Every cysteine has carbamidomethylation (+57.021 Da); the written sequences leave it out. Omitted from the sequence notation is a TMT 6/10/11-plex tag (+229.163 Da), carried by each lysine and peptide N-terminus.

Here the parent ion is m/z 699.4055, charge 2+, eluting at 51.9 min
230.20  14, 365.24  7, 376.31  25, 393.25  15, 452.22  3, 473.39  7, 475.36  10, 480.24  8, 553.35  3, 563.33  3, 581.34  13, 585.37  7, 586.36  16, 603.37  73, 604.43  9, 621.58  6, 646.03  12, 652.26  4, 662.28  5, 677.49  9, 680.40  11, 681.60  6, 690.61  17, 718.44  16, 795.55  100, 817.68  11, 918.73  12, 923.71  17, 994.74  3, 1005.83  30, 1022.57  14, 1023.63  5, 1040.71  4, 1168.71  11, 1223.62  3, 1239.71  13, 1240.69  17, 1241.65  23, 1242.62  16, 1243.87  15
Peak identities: 376.31 [y1 +K] | 475.36 [y2 +V] | 603.37 [y3 +Q] | 718.44 [y4 +D] | 817.68 [y5 +V] | 918.73 [y6 +T] | 393.25 [b1 +Y] | 480.24 [b2 +S] | 581.34 [b3 +T] | 680.40 [b4 +V] | 795.55 [b5 +D] | 1022.57 [b7 +QV] | 585.37 [y3-H2O] | 586.36 [y3-NH3] | 563.33 [b3-H2O] | 662.28 [b4-H2O] | 365.24 [a1] | 452.22 [a2] | 553.35 [a3] | 690.61 [precursor-H2O++] | 604.43 [y3 iso1] | 681.60 [b4 iso1] | 1023.63 [b7 iso1]
Peptide: YSTVDQVK (99%)
PTMs: only the fixed ones | Elemental formula: C57[13C]8H106N12[15N]2O19 | Monoisotopic mass: 1396.7968 Da | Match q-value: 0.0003 | Species: Homo sapiens | Observed mass: 1396.796 Da

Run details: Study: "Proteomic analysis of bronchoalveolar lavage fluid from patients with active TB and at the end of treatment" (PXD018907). The analysed material came from Homo sapiens. Conditions of this sample: material: bronchoalveolar lavage fluid supernatant; mixed groups: active TB pretreatment and end of treatment in one TMT set; extract: albumin and IgG depleted, C18 StageTip fractionated peptides; fraction: fraction 4. Peptides were generated by digestion with trypsin. Spectra were recorded on Orbitrap Fusion Lumos using CID fragmentation. Fragment tolerance: 0.5 m/z.